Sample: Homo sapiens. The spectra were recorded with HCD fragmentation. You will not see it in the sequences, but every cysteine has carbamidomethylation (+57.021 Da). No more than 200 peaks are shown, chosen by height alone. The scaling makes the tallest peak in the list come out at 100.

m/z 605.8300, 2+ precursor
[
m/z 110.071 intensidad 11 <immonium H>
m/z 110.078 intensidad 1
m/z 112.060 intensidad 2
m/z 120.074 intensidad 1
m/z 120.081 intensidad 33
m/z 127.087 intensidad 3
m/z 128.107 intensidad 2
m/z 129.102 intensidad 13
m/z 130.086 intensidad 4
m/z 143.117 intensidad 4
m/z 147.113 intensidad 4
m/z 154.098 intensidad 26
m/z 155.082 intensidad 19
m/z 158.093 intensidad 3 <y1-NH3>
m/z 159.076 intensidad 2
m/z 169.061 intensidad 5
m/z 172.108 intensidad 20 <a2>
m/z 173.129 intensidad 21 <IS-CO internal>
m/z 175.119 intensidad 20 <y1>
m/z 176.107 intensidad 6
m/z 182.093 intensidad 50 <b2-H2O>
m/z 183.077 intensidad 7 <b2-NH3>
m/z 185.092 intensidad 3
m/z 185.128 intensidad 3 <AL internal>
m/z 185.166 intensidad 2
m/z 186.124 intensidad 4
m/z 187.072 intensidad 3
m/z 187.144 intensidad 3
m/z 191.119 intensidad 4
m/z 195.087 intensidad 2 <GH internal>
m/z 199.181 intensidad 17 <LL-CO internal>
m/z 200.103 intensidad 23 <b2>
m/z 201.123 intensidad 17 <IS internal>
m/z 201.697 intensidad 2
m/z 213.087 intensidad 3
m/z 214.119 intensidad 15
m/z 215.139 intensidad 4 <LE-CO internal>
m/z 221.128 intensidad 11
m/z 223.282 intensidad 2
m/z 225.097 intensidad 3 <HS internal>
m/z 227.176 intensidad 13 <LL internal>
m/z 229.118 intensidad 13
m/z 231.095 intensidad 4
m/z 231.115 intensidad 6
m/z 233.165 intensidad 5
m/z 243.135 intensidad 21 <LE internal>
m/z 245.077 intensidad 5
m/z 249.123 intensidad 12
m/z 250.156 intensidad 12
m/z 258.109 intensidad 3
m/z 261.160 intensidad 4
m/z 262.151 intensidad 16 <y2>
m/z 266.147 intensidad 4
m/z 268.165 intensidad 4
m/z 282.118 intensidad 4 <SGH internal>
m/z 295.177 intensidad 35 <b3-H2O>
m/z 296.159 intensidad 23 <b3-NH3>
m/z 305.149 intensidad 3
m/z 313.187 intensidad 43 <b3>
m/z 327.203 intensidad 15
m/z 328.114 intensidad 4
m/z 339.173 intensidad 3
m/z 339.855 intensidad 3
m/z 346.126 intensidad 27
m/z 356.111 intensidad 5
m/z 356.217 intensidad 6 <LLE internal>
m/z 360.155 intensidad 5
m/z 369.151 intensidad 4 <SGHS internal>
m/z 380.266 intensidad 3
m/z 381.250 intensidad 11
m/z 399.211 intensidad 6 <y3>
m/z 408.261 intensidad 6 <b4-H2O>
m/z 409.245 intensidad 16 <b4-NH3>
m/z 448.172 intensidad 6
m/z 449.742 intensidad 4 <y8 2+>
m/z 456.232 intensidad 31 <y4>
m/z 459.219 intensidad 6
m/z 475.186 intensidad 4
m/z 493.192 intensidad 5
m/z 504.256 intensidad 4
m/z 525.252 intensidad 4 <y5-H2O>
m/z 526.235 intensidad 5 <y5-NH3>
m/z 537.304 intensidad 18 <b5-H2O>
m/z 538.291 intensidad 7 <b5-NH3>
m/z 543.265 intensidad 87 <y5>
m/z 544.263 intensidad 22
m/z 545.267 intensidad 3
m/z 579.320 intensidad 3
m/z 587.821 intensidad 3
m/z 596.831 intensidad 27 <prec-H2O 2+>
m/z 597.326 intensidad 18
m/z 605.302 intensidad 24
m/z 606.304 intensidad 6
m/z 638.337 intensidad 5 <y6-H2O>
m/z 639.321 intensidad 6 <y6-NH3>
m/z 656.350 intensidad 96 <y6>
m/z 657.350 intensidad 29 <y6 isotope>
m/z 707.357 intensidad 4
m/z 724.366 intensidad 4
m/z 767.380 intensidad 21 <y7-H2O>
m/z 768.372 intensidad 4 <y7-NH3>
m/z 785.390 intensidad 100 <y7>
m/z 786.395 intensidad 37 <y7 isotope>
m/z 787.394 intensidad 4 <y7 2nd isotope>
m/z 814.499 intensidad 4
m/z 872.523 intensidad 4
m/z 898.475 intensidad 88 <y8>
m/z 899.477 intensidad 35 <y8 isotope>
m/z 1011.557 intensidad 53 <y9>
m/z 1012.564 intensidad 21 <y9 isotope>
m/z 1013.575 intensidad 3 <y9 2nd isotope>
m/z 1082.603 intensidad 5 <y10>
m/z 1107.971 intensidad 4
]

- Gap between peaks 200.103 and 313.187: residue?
  For a gap of 113.084, the match is leucine or isoleucine (L/I), with residue mass 113.084.

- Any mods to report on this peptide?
  No, none.

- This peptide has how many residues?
  A total of 11 residues.

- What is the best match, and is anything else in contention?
  QALLEISGHSR, 0.99